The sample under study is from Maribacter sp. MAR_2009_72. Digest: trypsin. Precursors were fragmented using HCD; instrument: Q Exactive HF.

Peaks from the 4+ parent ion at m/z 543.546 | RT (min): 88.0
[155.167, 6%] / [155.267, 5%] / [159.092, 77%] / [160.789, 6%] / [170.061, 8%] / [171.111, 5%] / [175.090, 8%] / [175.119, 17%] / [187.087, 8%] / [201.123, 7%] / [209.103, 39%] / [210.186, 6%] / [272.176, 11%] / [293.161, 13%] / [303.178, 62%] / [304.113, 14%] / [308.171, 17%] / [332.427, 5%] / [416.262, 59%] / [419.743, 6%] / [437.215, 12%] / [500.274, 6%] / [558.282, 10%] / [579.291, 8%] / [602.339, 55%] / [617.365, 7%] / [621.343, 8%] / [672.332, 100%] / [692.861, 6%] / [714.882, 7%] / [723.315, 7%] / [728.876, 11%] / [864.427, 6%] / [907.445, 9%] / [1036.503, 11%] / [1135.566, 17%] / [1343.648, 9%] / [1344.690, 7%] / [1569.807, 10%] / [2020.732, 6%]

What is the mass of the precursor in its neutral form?
2170.155 Da, i.e. (m/z − 1.00728) × 4.

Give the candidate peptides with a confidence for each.
AHVELALEHDIDLLWIGAR (confident)

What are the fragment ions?
- 159.09: Imm-W
- 171.11: internal IG
- 175.12: y1
- 209.10: b2
- 293.16: y5-17^2
- 303.18: y3
- 308.17: b3
- 416.26: y4
- 437.22: b4
- 558.28: b10^2
- 602.34: y5
- 621.34: b6
- 672.33: b12^2
- 728.88: b13^2
- 1343.65: b12
- 1569.81: b14

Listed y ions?
y1, y3, y4 and y5.